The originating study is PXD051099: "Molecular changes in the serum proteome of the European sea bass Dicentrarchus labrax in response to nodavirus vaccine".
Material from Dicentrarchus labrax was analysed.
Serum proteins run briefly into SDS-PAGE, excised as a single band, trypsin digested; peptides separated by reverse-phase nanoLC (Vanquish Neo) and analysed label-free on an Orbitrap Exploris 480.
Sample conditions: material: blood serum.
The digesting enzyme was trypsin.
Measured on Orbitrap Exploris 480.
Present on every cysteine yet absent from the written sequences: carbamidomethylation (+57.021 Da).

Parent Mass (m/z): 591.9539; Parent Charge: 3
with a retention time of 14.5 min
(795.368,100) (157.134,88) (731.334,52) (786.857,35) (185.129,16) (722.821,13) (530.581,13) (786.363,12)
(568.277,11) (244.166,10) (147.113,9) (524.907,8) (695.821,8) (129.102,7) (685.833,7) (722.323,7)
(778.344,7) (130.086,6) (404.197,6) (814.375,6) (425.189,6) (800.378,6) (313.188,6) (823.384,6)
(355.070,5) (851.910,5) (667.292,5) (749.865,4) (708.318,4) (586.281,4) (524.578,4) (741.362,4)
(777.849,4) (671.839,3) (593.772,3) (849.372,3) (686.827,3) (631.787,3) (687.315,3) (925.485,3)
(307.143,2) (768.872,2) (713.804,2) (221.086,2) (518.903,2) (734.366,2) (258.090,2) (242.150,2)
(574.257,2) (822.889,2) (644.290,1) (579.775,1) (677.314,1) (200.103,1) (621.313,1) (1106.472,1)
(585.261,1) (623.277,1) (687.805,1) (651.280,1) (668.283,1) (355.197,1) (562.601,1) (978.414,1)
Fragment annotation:
y1-H2O+	129.102
y1-NH3+	130.086
y1+	147.113
a2+	157.134
b2+	185.129
QA internal	200.103
IQ internal	242.150
PC internal	258.090
y2+	307.143
b3+	313.188
y3+	404.197
y6++	425.189
y12+++	530.581
y13+++	568.277
precursor-NH3+++	586.281
b10++	621.313
y9-NH3++	623.277
y9++	631.787
b11++	685.833
y10++	695.821
y11-NH3++	722.821
y11++	731.334
b12++	734.366
y12-H2O++	786.363
y12-NH3++	786.857
y12++	795.368
b13++	814.375
y6+	849.372
y13++	851.910
b8+	925.485
y7+	978.414
y8+	1106.472
Assignment: AIQAQRQECREPCK (near certain, 99%)
PTMs: only the fixed ones
Error: -0.6 ppm
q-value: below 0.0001
Species: Dicentrarchus labrax
Precursor neutral mass: 1772.840 Da